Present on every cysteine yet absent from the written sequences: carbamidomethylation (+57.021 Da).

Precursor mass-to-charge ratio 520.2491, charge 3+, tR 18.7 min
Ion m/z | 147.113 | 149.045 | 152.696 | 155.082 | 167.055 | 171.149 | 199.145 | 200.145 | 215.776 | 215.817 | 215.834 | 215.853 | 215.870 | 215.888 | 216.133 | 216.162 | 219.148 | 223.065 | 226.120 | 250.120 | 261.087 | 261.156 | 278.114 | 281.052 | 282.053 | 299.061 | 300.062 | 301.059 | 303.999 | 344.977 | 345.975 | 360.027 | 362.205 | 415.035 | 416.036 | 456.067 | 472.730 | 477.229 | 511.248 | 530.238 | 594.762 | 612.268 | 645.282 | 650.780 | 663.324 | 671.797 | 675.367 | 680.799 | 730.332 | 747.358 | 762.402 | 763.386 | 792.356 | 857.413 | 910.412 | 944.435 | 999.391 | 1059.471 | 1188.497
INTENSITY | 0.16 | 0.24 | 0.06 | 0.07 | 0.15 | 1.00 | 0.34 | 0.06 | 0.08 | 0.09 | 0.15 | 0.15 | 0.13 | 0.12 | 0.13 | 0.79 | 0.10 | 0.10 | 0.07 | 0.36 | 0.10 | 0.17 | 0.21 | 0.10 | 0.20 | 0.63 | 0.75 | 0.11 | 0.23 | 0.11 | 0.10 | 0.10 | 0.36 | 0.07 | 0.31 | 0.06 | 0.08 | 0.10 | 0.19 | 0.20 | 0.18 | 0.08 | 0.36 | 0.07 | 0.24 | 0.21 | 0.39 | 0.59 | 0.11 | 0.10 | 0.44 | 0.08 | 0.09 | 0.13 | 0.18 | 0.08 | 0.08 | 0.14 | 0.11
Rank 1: VVATEDSGHSVDSGAK
Confidence: 0.99
Other candidates: none
PTMs: none
Chemical formula: C63H103N19O27
Calculated mass: 1557.7271 Da
Precursor mass error: -1.0 ppm
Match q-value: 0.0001
From protein: S-arrestin (saga, Q6NUV2)
Protein's organism: Danio rerio
Order not fixed by the main ion series: G8-H9, S10-V11, S13-A15
Assigned peaks: {"y1": 147.113, "a2": 171.149, "b2": 199.145, "y4": 362.205, "y10 2+": 472.730, "y5": 477.229, "y11 2+": 530.238, "y12 2+": 594.762, "y13 2+": 645.282, "y7": 663.324, "y14-H2O 2+": 671.797, "y14 2+": 680.799, "y15 2+": 730.332, "y9": 857.413, "y10": 944.435, "y11": 1059.471, "y12": 1188.497}

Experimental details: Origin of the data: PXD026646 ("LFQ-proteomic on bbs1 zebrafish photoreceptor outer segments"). Sample from Danio rerio. Sample details: material: photoreceptor outer segments (retina); genotype: bbs1 knockout; time: adult, 5 months; extract: sucrose gradient enriched outer segments. Digestion protease: trypsin. Instrument: Q Exactive HF; fragmentation: HCD.